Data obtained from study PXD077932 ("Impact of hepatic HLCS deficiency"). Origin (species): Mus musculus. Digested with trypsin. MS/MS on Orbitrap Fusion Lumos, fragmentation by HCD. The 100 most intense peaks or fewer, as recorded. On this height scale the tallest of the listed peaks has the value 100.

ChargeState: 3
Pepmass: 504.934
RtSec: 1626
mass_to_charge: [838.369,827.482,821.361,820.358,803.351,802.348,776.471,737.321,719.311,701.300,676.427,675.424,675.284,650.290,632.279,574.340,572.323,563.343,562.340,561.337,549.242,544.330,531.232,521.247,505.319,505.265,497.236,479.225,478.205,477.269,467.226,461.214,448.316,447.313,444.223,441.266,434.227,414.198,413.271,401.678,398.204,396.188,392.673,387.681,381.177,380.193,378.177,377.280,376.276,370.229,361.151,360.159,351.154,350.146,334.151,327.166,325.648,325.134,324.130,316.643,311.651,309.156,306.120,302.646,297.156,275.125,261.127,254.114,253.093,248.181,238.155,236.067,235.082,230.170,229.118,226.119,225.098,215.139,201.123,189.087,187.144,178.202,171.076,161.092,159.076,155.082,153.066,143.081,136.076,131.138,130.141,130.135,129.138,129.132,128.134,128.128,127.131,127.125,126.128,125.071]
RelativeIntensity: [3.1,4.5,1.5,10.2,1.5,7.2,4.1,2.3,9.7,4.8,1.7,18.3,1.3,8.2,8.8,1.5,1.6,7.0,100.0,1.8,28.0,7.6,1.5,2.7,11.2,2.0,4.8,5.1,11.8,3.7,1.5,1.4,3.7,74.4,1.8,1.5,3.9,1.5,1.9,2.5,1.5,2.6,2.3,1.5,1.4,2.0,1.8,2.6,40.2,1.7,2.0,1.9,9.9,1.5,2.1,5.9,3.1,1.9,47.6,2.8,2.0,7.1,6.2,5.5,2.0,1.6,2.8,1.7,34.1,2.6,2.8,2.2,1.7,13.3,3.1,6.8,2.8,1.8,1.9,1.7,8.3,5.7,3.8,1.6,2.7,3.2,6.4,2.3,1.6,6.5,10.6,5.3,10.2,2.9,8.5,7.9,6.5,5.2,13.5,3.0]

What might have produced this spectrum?
DHAPGATSTLDAK[TMT6plex] - very strong

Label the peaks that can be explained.
y1+ = 376.28, y2+ = 447.31, y3+ = 562.34, y4+ = 675.42, y5+ = 776.47, b2+ = 253.09, b3+ = 324.13, b5+ = 478.21, b6+ = 549.24, b6++ = 275.13, b7+ = 650.29, b7++ = 325.65, b8+ = 737.32, b9+ = 838.37, y3-H2O+ = 544.33, b2-H2O+ = 235.08, b3-H2O+ = 306.12, b6-H2O+ = 531.23, b7-H2O+ = 632.28, b7-H2O++ = 316.64, b8-H2O+ = 719.31, b8-H2O++ = 360.16, b9-H2O+ = 820.36, b10-H2O++ = 467.23, a2+ = 225.10, a6+ = 521.25, internal-PG = 155.08, internal-TS-CO = 161.09, internal-TS-H2O = 171.08, internal-TL-CO = 187.14, internal-TS = 189.09, internal-LD-CO = 201.12, internal-TL = 215.14, internal-APG = 226.12, internal-LD = 229.12, internal-APGA = 297.16, internal-PGAT = 327.17, internal-PGATS = 414.20, tag ion = 230.17, tag reporter = 126.13, tag reporter = 127.13, tag reporter = 127.13, tag reporter = 128.13, tag reporter = 128.13, tag reporter = 129.13, tag reporter = 129.14, tag reporter = 130.14, tag reporter = 130.14, tag reporter = 131.14, b3+ 13C = 325.13, y1+ 13C = 377.28, y2+ 13C = 448.32, y3+ 13C = 563.34, y4+ 13C = 676.43, b9-H2O+ 13C = 821.36

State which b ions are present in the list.
b2, b3, b5, b6, b7, b8 and b9.

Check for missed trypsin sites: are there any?
There are none.

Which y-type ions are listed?
y1, y2, y3, y4 and y5.